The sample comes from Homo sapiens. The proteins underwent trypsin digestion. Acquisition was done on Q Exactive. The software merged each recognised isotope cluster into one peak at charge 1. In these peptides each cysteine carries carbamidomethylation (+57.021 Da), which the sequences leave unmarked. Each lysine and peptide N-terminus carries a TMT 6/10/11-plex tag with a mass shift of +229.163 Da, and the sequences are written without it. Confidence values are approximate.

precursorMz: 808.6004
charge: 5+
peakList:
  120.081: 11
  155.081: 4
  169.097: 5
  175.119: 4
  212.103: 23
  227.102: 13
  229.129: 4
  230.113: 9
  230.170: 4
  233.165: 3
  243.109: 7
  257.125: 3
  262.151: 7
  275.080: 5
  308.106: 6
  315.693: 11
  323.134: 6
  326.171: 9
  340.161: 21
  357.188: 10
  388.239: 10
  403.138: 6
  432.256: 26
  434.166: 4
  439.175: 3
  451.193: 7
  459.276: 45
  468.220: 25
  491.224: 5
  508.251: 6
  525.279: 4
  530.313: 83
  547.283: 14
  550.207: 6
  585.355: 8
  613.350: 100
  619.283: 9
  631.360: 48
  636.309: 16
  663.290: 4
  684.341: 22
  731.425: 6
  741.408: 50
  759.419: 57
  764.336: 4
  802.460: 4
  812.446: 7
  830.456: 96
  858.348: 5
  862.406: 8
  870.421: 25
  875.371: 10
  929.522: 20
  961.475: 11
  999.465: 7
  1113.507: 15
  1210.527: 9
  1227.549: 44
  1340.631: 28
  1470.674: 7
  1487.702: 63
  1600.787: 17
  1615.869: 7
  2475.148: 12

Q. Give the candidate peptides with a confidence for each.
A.
- SAAATQAVPAPNQQPEVFCNQIFINNEWHDAVSR (prob. 99%)

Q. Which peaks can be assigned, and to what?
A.
* 120.081 = imm. F
* 169.097 = int(PA)
* 175.119 = y1
* 212.103 = int(PN)
* 227.102 = int(PE)
* 229.129 = int(QQ-CO)
* 230.113 = int(TQ)
* 230.170 = cleaved tag
* 243.109 = int(NQ)
* 257.125 = int(QQ)
* 262.151 = y2
* 275.080 = int(CN)
* 308.106 = int(FC)
* 326.171 = int(PEV)
* 340.161 = int(PNQ)
* 388.239 = b2
* 403.138 = int(CNQ)
* 432.256 = y4
* 439.175 = int(WHD)
* 459.276 = b3
* 468.220 = int(PNQQ)
* 508.251 = int(PAPNQ)
* 530.313 = b4
* 547.283 = y5
* 550.207 = int(FCNQ)
* 613.350 = b5-H2O
* 631.360 = b5
* 636.309 = int(PAPNQQ)
* 684.341 = y6
* 731.425 = a6
* 741.408 = b6-H2O
* 759.419 = b6
* 802.460 = a7
* 812.446 = b7-H2O
* 830.456 = b7
* 870.421 = y7
* 929.522 = b8
* 999.465 = y8
* 1113.507 = y9
* 1210.527 = y10-NH3
* 1227.549 = y10
* 1340.631 = y11
* 1470.674 = y12-NH3
* 1487.702 = y12
* 1600.787 = y13
* 2475.148 = y20

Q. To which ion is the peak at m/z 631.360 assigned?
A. m/z 631.360 is identified as b5, representing the first 5 residues (SAAAT), charge 1+.

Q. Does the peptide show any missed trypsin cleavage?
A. Missed sites: 0.